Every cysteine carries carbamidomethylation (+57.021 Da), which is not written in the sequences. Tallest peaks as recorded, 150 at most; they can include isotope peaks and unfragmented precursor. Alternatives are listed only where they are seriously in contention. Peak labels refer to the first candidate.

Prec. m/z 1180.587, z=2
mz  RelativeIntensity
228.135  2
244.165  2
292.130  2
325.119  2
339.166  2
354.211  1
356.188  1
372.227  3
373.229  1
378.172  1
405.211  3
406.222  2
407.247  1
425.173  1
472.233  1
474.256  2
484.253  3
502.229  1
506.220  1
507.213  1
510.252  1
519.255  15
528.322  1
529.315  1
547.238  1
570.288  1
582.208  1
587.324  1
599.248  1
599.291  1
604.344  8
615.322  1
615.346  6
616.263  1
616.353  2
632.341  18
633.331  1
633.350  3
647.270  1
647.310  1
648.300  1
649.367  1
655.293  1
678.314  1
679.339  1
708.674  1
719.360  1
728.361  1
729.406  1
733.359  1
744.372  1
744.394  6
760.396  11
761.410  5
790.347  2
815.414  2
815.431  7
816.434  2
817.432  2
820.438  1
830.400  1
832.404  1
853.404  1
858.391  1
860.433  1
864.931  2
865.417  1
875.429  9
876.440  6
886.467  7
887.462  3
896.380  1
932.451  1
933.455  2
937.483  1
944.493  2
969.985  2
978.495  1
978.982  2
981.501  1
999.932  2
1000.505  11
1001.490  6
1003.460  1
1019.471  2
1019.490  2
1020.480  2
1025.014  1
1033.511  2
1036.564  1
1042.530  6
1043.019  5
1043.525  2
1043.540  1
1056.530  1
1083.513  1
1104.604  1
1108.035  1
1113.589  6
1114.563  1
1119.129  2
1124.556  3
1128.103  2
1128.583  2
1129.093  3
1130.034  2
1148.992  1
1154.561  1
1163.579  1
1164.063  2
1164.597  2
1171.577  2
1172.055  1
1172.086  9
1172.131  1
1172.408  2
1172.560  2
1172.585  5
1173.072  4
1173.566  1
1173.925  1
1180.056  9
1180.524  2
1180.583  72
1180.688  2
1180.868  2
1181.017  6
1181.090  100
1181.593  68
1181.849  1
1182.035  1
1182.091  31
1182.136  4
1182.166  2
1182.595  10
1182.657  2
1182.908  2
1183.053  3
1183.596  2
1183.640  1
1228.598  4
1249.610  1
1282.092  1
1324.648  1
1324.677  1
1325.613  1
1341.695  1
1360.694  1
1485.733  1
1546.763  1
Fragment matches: 228.135 int(NI), 244.165 y2, 292.130 int(YQ), 354.211 y3-18, 372.227 y3, 373.229 y3 M+1, 405.211 b3, 484.253 int(QNIQ), 502.229 b4-17, 519.255 b4, 528.322 y5, 604.344 a5, 615.322 b5-17, 615.346 y6, 616.353 y6 M+1, 632.341 b5, 633.350 b5 M+1, 744.394 y7, 760.396 b6, 815.431 y8, 816.434 y8 M+1, 817.432 y8 M+2, 858.391 b7-17, 864.931 y17^2, 875.429 b7, 876.440 b7 M+1, 886.467 y9, 887.462 y9 M+1, 932.451 b8, 933.455 b8 M+1, 969.985 y19-17^2, 978.495 y19^2, 1000.505 y10, 1019.471 b9, 1020.480 b9 M+1, 1033.511 y20-18^2, 1042.530 y20^2, 1113.589 y11, 1114.563 b10-18, 1171.577 precursor-18^2, 1172.086 precursor-17^2, 1180.583 precursor^2, 1228.598 y12, 1324.677 y13-17, 1341.695 y13, 1360.694 b12, 1485.733 y15
Ranking:
#1 IYQNIQDGSLDLNAAESGVQPK [0.99]
Modified residues: none
Theoretical neutral mass: 2359.1656 Da
Intensity explained: 40%
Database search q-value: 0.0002
Stretches of unproven order: I1-Y2, G18-V19, P21-K22

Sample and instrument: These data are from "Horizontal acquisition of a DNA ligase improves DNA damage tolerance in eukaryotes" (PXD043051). The biological source of the sample is Adineta vaga. Conditions of this sample: material: whole animal soluble protein extract. Protease: trypsin. Data were collected on timsTOF Pro.